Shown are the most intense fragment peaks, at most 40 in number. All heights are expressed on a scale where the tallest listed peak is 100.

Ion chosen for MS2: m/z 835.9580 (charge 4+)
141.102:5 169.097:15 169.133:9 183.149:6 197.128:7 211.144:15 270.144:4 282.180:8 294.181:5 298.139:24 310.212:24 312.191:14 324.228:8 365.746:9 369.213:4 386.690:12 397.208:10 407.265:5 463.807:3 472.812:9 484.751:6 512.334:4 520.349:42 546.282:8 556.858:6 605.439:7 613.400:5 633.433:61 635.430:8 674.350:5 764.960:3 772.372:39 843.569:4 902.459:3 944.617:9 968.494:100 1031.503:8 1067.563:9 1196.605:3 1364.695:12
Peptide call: (ac)-LGVPLLPLTPAIYTGAVEEPAEVPVPEQGWR, 0.60; else another sequence or form, 0.40
Precursor neutral mass: 3339.803 Da
Marked peaks: 270.144 is internal TPA, 282.180 is internal PAI, 294.181 is b3-H2O, 298.139 is internal EPA, 310.212 is internal VPL, 312.191 is b3, 324.228 is internal PLL, 386.690 is y6++, 397.208 is internal PAEV, 484.751 is y8++, 546.282 is y4, 772.372 is y6, 968.494 is y8, 1067.563 is y9, 1196.605 is y10, 1364.695 is y12

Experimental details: This sample is of Homo sapiens origin. The digestion used trypsin. The experiment used HCD for fragmentation.